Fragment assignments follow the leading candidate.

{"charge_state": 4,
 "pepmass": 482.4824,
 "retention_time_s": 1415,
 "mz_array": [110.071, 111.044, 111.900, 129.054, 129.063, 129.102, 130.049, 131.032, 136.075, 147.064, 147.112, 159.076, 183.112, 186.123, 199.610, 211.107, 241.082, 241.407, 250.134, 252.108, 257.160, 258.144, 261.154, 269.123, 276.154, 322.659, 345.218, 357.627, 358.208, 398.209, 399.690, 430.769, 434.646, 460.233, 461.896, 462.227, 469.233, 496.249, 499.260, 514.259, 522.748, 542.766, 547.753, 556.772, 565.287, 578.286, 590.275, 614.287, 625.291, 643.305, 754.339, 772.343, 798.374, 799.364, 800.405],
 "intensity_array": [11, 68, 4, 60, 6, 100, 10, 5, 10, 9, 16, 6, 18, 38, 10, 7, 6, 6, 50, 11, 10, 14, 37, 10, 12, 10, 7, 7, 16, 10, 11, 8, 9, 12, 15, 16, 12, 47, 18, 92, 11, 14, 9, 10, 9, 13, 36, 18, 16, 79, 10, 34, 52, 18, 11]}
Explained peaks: 147.112 is y1, 261.154 is y2, 398.209 is y3, 199.610 is y3^2+, 499.260 is y4, 250.134 is y4^2+, 614.287 is y5, 798.374 is y7, 399.690 is y7^2+, 542.766 is y10^2+, 578.286 is y11^2+, 514.259 is b4, 643.305 is b5, 772.343 is b6, 129.102 is y1-H2O, 269.123 is b2-NH3, 496.249 is b4-H2O, 625.291 is b5-H2O, 754.339 is b6-H2O, 186.123 is GK internal, 252.108 is HN internal, 257.160 is AGK internal, 358.208 is AGKT internal, 110.071 is imm H
Peptide matches:
1. ERLDEEAGKTPSDTHNK, 0.99
Chemical formula: C78H127N25O32 | Precursor error: -3.8 ppm | Protein: Protein lin-37 homolog (LIN37, Q96GY3) | Residues: 38-54 | Neutral mass: 1925.900 Da | Order not shown by the fragments: E1-D4, G8-T10, P11-S12

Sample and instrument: Origin (species): Homo sapiens. Protease used: trypsin. Fragmentation = HCD.